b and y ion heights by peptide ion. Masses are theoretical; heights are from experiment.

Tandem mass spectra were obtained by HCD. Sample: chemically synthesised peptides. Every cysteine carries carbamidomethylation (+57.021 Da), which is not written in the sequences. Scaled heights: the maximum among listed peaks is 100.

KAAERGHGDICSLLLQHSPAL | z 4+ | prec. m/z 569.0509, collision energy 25
132.1019|33 y1
203.1390|3 y2
300.1918|6 y3
345.8492|1 b10^3+
375.7039|1 b7^2+
383.2163|5 y7^2+
387.2238|2 y4
399.1927|3 b11^3+
428.2034|7 b12^3+
439.7584|6 y8^2+
461.7281|3 b9^2+
465.8981|3 b13^3+
496.3004|1 y9^2+
503.5928|4 b14^3+
518.2701|4 b10^2+
524.2827|4 y5
541.2875|2 b15^3+
598.2855|7 b11^2+
629.6600|4 b17^3+
641.8015|36 b12^2+
652.3413|11 y6
658.6707|34 b18^3+
691.0215|6 b19^3+
698.3435|51 b13^2+
714.7006|100 b20^3+
715.7005|14 y20^3+
754.8856|27 b14^2+
765.4254|20 y7
811.4276|2 b15^2+
875.4568|3 b16^2+
878.5094|13 y8

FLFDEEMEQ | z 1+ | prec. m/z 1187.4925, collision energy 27
147.0764|26 y1
261.1598|51 b2
407.1595|24 y3
523.2551|32 b4
536.2021|29 y4
652.2977|27 b5
781.3403|100 b6
912.3808|43 b7
1041.4233|40 b8

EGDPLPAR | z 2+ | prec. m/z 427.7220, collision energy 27
175.1190|6 y1
187.0713|1 b2
228.6501|1 y4^2+
246.1561|4 y2
277.1765|34 y5^2+
302.0983|3 b3
334.6899|2 y6^2+
343.2088|100 y3
399.1510|1 b4
456.2929|12 y4
512.2351|1 b5
553.3456|60 y5
668.3726|3 y6
725.3940|2 y7

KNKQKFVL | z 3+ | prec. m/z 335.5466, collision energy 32
132.1019|100 y1
186.1237|3 b3^2+
231.1703|5 y2
243.1452|29 b2
314.2005|4 b5^2+
371.2401|4 b3
387.7347|9 b6^2+
437.2689|5 b7^2+
499.2987|16 b4
506.3337|3 y4
627.3937|7 b5
774.4621|4 b6

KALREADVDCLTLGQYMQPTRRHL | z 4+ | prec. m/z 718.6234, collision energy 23
132.1019|12 y1
392.7192|15 b7^2+
442.2534|6 b8^2+
499.7669|27 b9^2+
534.2841|10 y13^3+
579.7822|35 b10^2+
625.3223|9 y15^3+
636.3243|53 b11^2+
665.3459|21 y10^2+
686.8481|87 b12^2+
693.8566|97 y11^2+
743.3901|28 b13^2+
750.3986|51 y12^2+
800.9225|100 y13^2+
857.4645|19 y14^2+
915.1304|13 y23^3+
937.4798|23 y15^2+
994.9933|13 y16^2+
1044.5275|9 y17^2+

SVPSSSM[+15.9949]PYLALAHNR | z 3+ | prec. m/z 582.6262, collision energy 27
175.1190|1 y1
187.1077|14 b2
249.1326|2 y4^2+
289.1619|6 y2
305.6746|2 y5^2+
341.1932|6 y6^2+
397.7352|2 y7^2+
426.2208|11 y3
497.2579|18 y4
527.7933|10 y9^2+
601.3110|4 y10^2+
610.3420|15 y5
644.8270|5 y11^2+
681.3791|21 y6
688.3430|26 y12^2+
731.8590|27 y13^2+
780.3854|100 y14^2+
794.4631|16 y7
1054.5792|20 y9

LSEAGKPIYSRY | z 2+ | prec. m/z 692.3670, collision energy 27
182.0812|3 y1
201.1234|7 b2
330.1660|7 b3
401.2031|8 b4
425.2143|3 y3
458.2245|5 b5
463.7584|2 y7^2+
527.7877|12 y9^2+
586.3195|10 b6
588.2776|5 y4
592.3090|11 y10^2+
601.8300|6 b11^2+
635.8250|20 y11^2+
683.3723|15 b7
701.3617|2 y5
796.4564|2 b8
798.4145|100 y6
926.5094|7 y7
983.5309|22 y8
1054.5680|9 y9
1183.6106|3 y10

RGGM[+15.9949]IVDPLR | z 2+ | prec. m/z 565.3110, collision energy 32
175.1190|14 y1
373.1867|1 b7^2+
385.2558|100 y3
421.7131|1 b8^2+
630.3392|1 b6
712.4352|1 y6
745.3661|42 b7
842.4189|1 b8
955.5030|2 b9
973.5135|1 y9

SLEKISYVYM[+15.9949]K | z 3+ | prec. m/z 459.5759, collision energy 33
147.1128|51 y1
201.1234|50 b2
278.6436|4 y4^2+
294.1482|43 y2
330.1660|9 b3
457.2115|100 y3
458.2609|11 b4
524.2808|12 y8^2+
556.2800|40 y4
571.3450|13 b5
588.8021|5 y9^2+
658.3770|28 b6
806.3753|36 y6
821.4404|20 b7
919.4594|24 y7

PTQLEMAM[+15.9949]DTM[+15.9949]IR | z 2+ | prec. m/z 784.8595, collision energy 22
175.1190|20 y1
327.1663|33 b3
440.2504|35 b4
536.2861|22 y4
569.2930|80 b5
685.8093|34 y11^2+
798.3484|26 y6
869.3856|88 y7
1000.4260|100 y8
1129.4686|69 y9
1242.5527|26 y10

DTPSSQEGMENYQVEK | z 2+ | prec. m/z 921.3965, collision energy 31
147.1128|9 y1
217.0819|6 b2
276.1554|18 y2
314.1347|1 b3
375.2238|19 y3
401.1667|3 b4
488.1987|1 b5
503.2824|13 y4
616.2573|1 b6
666.3457|13 y5
677.8008|1 y11^2+
721.3168|3 y12^2+
745.2999|4 b7
780.3887|18 y6
802.3214|1 b8
813.3593|100 y14^2+
863.8831|2 y15^2+
909.4312|21 y7
933.3618|2 b9
1040.4717|10 y8
1062.4044|2 b10
1097.4932|61 y9
1226.5358|32 y10
1339.5107|1 b12
1354.5944|9 y11
1441.6263|14 y12
1528.6584|9 y13
1625.7112|3 y14

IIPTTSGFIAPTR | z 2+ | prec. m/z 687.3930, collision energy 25
175.1190|1 y1
227.1754|6 b2
324.2282|1 b3
373.2194|3 y3
425.2758|1 b4
444.2565|4 y4
475.2587|1 y9^2+
525.7825|1 y10^2+
557.3406|2 y5
574.3090|100 y11^2+
613.3555|1 b6
630.8510|2 y12^2+
670.3770|1 b7
761.4304|3 y7
817.4454|1 b8
848.4625|3 y8
930.5295|1 b9
949.5101|6 y9
1001.5666|1 b10
1050.5579|2 y10
1147.6106|16 y11

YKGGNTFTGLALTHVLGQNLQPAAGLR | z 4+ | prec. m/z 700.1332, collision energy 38
136.0744|5 immonium Y
175.1190|8 y1
288.2030|1 y2
292.1656|5 b2
292.6794|12 y6^2+
345.2245|4 y3
349.1870|1 b3
406.2085|1 b4
416.2616|9 y4
435.2112|1 b8^2+
463.7220|1 b9^2+
470.2722|1 y9^2+
487.2987|10 y5
520.2514|2 b5
520.2640|2 b10^2+
555.7825|1 b11^2+
584.3515|100 y6
621.2991|2 b6
658.3462|1 b19^3+
662.8484|1 b13^2+
712.4100|11 y7
731.3779|5 b14^2+
768.3675|2 b7
780.9121|5 b15^2+
825.4941|1 y8
837.4432|3 b25^3+
837.4541|3 b16^2+
865.9648|2 b17^2+
869.4152|1 b8
926.4366|2 b9
929.9941|3 b18^2+
987.0156|5 b19^2+
1039.5208|1 b10
1043.5576|1 b20^2+
1107.5869|1 b21^2+
1110.5579|1 b11
1124.6171|1 y11
1223.6418|1 b12
1237.7012|1 y12
1324.6896|2 b13
1461.7485|1 b14
1560.8169|1 b15